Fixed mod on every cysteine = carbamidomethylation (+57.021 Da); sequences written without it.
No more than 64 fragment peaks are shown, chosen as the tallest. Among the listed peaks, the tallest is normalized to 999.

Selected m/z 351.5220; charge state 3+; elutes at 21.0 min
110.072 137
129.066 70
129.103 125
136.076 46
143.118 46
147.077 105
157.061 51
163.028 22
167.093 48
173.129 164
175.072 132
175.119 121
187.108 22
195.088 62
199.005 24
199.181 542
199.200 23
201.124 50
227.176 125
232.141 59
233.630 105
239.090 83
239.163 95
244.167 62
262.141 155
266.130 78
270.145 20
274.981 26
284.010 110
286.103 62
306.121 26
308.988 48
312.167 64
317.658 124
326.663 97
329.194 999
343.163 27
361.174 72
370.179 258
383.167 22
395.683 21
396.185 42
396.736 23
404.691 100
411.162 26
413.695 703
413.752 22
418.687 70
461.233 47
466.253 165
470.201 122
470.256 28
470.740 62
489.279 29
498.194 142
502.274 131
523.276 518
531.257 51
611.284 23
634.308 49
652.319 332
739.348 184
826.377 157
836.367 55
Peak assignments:
  175.119 y1
  232.141 y2
  329.194 y3
  466.253 y4
  233.630 y4²⁺
  523.276 y5
  262.141 y5²⁺
  652.319 y6
  326.663 y6²⁺
  739.348 y7
  370.179 y7²⁺
  826.377 y8
  413.695 y8²⁺
  227.176 b2
  312.167 y3-NH3
  634.308 y6-H2O
  317.658 y6-H2O²⁺
  361.174 y7-H2O²⁺
  404.691 y8-H2O²⁺
  461.233 y9-H2O²⁺
  199.181 a2
  147.077 SS-CO internal
  157.061 SS-H2O internal
  167.093 GH-CO internal
  173.129 LS-CO internal
  175.072 SS internal
  195.088 GH internal
  201.124 LS internal
  411.162 SEGH internal
  110.072 immonium H
Candidate peptides:
1) ILSSEGHPGR (99%)
Mods: none | Intensity explained: 76% | Backbone bonds with an ion: 8 of 9 | Source protein: Probable tRNA (uracil-O(2)-)-methyltransferase (TRMT44, Q8IYL2) | Species: Homo sapiens | Precursor neutral mass: 1051.544 Da | Residues the ladder does not order: none

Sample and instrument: The origin of the sample is Homo sapiens. The method of fragmentation was HCD.